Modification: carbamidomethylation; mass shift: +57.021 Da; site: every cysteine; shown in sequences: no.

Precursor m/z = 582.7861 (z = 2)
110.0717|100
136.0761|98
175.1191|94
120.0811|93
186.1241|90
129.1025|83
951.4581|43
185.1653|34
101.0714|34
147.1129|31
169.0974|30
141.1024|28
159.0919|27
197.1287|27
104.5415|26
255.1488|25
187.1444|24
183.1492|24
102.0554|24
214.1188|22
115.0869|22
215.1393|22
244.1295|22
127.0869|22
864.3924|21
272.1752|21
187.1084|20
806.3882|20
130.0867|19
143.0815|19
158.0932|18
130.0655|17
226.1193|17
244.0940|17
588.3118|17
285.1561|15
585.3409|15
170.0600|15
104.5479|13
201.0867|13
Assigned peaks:
101.0714 → immonium Q
102.0554 → immonium E
136.0761 → immonium Y
158.0932 → y1-NH3
175.1191 → y1
186.1241 → a2
214.1188 → b2
285.1561 → b3
588.3118 → y5
951.4581 → y8
Plausible peptides:
  NVAEYGLQDR (fairly confident)
PTMs: none; Molecular formula: C49H77N15O18; Share of listed intensity explained: 34%; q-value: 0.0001; Organism: Bordetella bronchiseptica; Measured neutral mass: 1163.558 Da

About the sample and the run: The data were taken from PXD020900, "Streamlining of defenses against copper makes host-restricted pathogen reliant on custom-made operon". Sample from Bordetella bronchiseptica. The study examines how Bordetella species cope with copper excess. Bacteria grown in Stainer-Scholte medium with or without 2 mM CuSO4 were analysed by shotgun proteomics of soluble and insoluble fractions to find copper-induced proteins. Sample conditions: material: cells; medium: Stainer-Scholte medium. The peptides come from proteins digested with trypsin. The mass spectrometer used for acquisition was Q Exactive.